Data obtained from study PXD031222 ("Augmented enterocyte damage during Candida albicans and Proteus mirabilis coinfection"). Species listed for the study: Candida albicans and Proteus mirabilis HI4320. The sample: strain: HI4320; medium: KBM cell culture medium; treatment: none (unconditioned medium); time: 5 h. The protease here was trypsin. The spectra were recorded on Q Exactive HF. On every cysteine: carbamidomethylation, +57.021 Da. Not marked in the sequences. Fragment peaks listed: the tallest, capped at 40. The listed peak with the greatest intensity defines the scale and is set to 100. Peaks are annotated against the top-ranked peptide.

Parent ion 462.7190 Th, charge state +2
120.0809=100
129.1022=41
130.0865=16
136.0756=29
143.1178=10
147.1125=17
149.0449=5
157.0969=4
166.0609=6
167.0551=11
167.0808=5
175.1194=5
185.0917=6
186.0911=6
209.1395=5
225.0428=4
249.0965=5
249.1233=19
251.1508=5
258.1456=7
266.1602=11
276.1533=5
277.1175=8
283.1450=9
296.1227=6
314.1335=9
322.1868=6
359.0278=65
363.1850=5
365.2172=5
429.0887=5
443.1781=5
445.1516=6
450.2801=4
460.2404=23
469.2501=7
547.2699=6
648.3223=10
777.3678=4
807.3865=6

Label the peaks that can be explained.
147.1125 is y1 +K, 276.1533 is y2 +E, 363.1850 is y3 +S, 460.2404 is y4 +P, 547.2699 is y5 +S, 648.3223 is y6 +T, 777.3678 is y7 +E, 277.1175 is b2 +FE, 129.1022 is y1-H2O, 130.0865 is y1-NH3, 258.1456 is y2-H2O, 249.1233 is a2, 157.0969 is int(SP-CO), 167.0808 is int(SP-H2O), 185.0917 is int(SP), 296.1227 is int(PSE-H2O), 314.1335 is int(PSE), 120.0809 is immonium F

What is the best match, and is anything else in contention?
FETSPSEK
Match probability: 99%